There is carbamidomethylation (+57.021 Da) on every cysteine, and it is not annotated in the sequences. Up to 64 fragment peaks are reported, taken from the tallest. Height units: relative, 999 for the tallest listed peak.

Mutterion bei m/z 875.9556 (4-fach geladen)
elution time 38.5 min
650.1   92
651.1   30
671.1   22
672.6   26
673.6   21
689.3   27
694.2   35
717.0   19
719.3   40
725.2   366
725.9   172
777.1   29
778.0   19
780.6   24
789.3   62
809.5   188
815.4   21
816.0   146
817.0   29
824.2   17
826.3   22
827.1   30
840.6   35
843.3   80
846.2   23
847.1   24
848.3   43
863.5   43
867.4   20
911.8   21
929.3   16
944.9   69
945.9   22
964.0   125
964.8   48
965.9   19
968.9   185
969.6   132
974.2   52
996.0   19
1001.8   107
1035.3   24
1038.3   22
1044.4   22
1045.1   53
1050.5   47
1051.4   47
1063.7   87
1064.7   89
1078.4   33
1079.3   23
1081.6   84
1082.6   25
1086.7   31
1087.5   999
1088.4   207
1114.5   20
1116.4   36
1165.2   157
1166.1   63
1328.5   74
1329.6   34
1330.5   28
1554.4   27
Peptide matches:
1. IQAGEIGEMKDGVPEGAQLQGPVHRNPTYRPR - secure
Modified residues: none
Calculated monoisotopic mass: 3499.7743 Da
Intensity explained: 42%
Bond coverage: 6 of 31
Species: Homo sapiens
Measured neutral mass: 3499.793 Da
Marked peaks:
650.1   92 <y17^3+>
651.1   30 <?>
671.1   22 <?>
672.6   26 <?>
673.6   21 <?>
689.3   27 <?>
694.2   35 <?>
717.0   19 <?>
719.3   40 <?>
725.2   366 <y19^3+>
725.9   172 <?>
777.1   29 <?>
778.0   19 <?>
780.6   24 <?>
789.3   62 <?>
809.5   188 <?>
815.4   21 <?>
816.0   146 <?>
817.0   29 <?>
824.2   17 <?>
826.3   22 <?>
827.1   30 <?>
840.6   35 <?>
843.3   80 <?>
846.2   23 <?>
847.1   24 <?>
848.3   43 <?>
863.5   43 <?>
867.4   20 <?>
911.8   21 <?>
929.3   16 <?>
944.9   69 <?>
945.9   22 <?>
964.0   125 <y26^3+>
964.8   48 <?>
965.9   19 <?>
968.9   185 <?>
969.6   132 <?>
974.2   52 <y17^2+>
996.0   19 <?>
1001.8   107 <y27^3+>
1035.3   24 <?>
1038.3   22 <?>
1044.4   22 <?>
1045.1   53 <?>
1050.5   47 <?>
1051.4   47 <?>
1063.7   87 <y29^3+>
1064.7   89 <?>
1078.4   33 <?>
1079.3   23 <?>
1081.6   84 <?>
1082.6   25 <?>
1086.7   31 <?>
1087.5   999 <y19^2+ or y30^3+>
1088.4   207 <?>
1114.5   20 <?>
1116.4   36 <?>
1165.2   157 <y21^2+>
1166.1   63 <?>
1328.5   74 <?>
1329.6   34 <?>
1330.5   28 <?>
1554.4   27 <?>

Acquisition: The sample analysed here came from Homo sapiens. Sample conditions: material: cultured cells; health: colorectal cancer; mixed cell lines: SW480 (non-metastatic) and SW620 (metastatic). The proteins were cleaved with trypsin. Instrument of acquisition: LTQ Orbitrap Velos. MS2 resolution: low (0.5 m/z tolerance).